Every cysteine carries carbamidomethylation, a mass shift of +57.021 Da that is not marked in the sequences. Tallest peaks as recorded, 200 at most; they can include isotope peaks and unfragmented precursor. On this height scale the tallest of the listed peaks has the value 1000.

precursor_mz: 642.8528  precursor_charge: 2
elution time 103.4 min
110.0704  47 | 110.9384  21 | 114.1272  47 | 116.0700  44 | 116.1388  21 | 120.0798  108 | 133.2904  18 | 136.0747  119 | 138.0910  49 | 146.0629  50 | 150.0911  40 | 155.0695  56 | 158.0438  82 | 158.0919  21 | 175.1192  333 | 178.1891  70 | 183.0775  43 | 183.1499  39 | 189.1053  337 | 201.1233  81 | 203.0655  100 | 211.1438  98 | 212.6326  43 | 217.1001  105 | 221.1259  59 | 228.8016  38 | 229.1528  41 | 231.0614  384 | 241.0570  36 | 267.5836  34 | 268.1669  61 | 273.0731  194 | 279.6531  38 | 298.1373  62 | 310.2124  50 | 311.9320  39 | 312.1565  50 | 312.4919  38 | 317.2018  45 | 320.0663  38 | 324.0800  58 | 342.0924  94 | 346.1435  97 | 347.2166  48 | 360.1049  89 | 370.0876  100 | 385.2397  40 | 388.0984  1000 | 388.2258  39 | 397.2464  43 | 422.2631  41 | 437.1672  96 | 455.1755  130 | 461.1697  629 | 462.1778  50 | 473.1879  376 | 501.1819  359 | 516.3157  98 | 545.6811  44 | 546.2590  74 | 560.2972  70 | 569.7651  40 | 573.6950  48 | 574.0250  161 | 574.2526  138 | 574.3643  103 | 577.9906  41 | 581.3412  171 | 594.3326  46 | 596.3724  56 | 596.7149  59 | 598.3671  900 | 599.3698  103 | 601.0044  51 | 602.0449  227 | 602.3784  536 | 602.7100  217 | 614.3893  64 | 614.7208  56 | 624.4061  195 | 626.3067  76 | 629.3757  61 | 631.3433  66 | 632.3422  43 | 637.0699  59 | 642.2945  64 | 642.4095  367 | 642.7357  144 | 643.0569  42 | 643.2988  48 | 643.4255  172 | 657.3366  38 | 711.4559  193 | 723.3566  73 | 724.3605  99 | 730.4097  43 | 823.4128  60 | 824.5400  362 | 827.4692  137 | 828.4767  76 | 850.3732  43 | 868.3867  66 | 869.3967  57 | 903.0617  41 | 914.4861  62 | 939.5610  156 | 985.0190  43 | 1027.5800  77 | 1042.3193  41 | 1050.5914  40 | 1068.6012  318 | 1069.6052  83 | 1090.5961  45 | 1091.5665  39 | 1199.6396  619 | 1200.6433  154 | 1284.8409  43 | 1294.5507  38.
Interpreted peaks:
- 175.12: y1+ +R
- 388.23: y3+ +VN
- 598.37: y5+ +PL
- 711.46: y6+ +I
- 824.54: y7+ +L
- 939.56: y8+ +D
- 1068.60: y9+ +E
- 1199.64: y10+ +M
- 217.10: b2+ +(+28.03)-GM
- 346.14: b3+ +E
- 461.17: b4+ +D
- 574.25: b5+ +L
- 158.09: y1-NH3+
- 581.34: y5-NH3+
- 1050.59: y9-H2O+
- 189.11: a2+
- 546.26: a5+
- 310.21: internal-PLV
- 599.37: y5+ M+1
- 1069.61: y9+ M+1
- 1200.64: y10+ M+1
Proposed peptide: (+28.03)-GMEDLIPLVNR [90%]
PTMs: dimethylation on the N-terminus; Elemental formula: C56H97N15O17S; Monoisotopic mass: 1283.6908 Da; Error: +0.2 ppm; Protein: Dynamin-1 (Dnm1, P39053); Residues: 5-15; Species: Mus musculus; Observed mass: 1283.691 Da; Order taken from the database: P7-L8, V9-N10

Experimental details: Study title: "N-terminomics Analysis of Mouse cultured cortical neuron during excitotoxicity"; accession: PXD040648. Sampled organism(s): Mus musculus. The study asks which neuronal proteins are proteolytically processed during glutamate-induced excitotoxicity, using N-terminomics (TAILS) on cultured mouse cortical neurons. Untreated neurons and neurons treated with 100 µM glutamate, with or without 20 µM calpeptin, for 30 or 240 min were differentially dimethyl-labelled and combined 1:1, in three biological replicates. These runs appear to be fractions of a calpeptin plus glutamate, 240 min, replicate 3 mix. Recorded for this sample: strain: C57BL/6; material: primary cortical neurons (embryonic, 7 days in vitro); medium: neurobasal medium with B27; extract: N-terminal peptide enrichment (TAILS); fraction: fraction 1. Proteins were subjected to digestion with trypsin. Which instrument and fragmentation? LTQ Orbitrap and HCD.